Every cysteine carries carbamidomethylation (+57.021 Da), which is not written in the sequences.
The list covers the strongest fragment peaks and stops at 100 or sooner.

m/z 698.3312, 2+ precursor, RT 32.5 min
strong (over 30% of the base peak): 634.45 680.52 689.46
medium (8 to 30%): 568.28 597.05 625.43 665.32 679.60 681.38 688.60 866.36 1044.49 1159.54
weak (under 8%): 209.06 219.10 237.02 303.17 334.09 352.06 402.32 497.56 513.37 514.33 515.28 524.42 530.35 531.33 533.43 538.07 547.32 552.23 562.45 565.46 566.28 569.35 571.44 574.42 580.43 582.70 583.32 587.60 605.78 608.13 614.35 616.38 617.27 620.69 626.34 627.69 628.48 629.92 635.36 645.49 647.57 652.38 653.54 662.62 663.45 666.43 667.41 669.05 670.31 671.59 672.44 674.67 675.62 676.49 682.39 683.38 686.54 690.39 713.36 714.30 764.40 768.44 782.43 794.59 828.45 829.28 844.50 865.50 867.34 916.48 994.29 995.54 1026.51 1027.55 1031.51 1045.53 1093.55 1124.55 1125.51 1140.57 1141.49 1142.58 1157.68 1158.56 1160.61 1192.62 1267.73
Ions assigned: y3 +VGK (303.17) | y4 +V (402.32) | y5 +Q (530.35) | y6 +D(ca) (683.38) | y7 +V (782.43) | y9 +YV (1044.49) | y10 +D (1159.54) | y11++ +V (629.92) | b4 (515.28) | b5 +V (614.35) | b6 +V (713.36) | b7 +D(ca) (866.36) | b9 +QV (1093.55) | b10 +V (1192.62) | b10++ (597.05) | b11++ +G (625.43) | y5-NH3 (513.37) | y6-H2O (665.32) | y9-H2O (1026.51) | y10-H2O (1141.49) | b3-H2O (334.09) | a2 (209.06) | parent-H2O++ (689.46) | y5-NH3 iso1 (514.33) | y5 iso1 (531.33) | b6 iso1 (714.30) | b7 iso1 (867.34) | y9 iso1 (1045.53) | y10 iso1 (1160.61)
Peptide candidates:
1. HVDYVVDQVVGK with a calcium ion in place of two protons (+37.947 Da) (unlocalised), 0.90
Protein: DNA topoisomerase 2-beta (TOP2B, Q02880)
Precursor neutral mass: 1394.648 Da

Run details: Species sampled: Homo sapiens. Recorded for this sample: strain: HEK293 (protein source); material: recombinant deubiquitinated TOP2B protein, gel band; method: nano C18 LC-MS/MS, LTQ-Orbitrap Velos Pro, CID top-10. Protein cleavage by trypsin. The peptide ions were fragmented by CID. Fragment tolerance: 0.5 m/z.